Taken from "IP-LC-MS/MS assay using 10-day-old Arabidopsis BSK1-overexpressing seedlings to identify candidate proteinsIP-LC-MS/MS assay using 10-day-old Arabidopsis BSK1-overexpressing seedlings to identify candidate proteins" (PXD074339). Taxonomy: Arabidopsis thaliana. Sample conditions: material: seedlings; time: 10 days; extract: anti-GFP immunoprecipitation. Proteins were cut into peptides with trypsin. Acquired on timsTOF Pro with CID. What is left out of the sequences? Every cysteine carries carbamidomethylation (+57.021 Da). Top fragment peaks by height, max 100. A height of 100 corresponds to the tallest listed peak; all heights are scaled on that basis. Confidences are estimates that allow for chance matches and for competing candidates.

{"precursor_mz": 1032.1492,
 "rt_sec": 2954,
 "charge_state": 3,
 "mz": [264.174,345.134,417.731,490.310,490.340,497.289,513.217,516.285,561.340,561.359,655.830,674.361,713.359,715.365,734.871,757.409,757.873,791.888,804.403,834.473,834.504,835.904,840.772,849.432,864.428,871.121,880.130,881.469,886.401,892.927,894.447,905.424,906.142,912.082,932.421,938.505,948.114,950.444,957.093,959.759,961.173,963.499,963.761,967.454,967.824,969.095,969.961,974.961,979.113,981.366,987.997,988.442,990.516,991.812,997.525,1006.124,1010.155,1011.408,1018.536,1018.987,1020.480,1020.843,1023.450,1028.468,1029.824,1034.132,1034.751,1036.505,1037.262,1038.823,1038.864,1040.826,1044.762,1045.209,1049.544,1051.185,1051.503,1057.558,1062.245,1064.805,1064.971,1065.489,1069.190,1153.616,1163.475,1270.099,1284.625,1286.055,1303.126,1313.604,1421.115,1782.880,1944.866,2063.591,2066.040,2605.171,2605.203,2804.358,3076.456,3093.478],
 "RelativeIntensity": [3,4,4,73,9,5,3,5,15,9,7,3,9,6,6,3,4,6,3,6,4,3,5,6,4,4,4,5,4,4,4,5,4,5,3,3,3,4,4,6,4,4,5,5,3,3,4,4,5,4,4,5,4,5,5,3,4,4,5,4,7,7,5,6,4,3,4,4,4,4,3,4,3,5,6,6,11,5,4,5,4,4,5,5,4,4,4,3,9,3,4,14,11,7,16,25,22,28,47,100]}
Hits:
#1 VNADAYSHDEPIISNASCTTNCLAPFVK - 0.25
Fragment assignments:
417.731 y7++
490.310 y4
516.285 y9-H2O++
561.340 y5
655.830 y11++
791.888 y14++
834.473 y7
892.927 b17++
987.997 y18-H2O++
1023.450 b19++
1049.544 y9
1064.971 b20-H2O++
1782.880 y16
1944.866 b18
2605.171 b24